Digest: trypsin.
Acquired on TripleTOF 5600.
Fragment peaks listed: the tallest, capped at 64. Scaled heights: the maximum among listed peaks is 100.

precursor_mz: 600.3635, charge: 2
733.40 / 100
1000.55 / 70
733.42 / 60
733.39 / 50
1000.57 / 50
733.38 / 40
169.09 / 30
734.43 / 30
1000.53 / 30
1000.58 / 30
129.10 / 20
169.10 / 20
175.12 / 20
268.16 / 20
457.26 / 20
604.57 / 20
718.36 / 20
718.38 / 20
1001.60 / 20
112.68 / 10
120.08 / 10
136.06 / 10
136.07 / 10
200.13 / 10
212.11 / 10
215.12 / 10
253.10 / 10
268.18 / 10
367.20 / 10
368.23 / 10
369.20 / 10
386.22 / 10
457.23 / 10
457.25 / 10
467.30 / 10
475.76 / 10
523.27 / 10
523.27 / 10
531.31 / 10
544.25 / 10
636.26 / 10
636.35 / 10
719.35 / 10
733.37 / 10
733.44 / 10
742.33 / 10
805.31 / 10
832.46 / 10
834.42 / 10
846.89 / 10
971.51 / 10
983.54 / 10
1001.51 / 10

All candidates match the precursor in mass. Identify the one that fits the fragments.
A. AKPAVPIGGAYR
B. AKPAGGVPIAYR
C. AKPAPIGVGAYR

A, i.e. AKPAVPIGGAYR. Match counts for b and y ions: 9 for A, 4 for B and 4 for C.

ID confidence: highly likely, 90%
What each peak is:
733.40 → y7
1000.55 → y10
175.12 → y1
367.20 → y7(2+)
368.23 → b4
467.30 → b5
523.27 → y5
636.35 → y6
832.46 → y8
983.54 → y10-NH3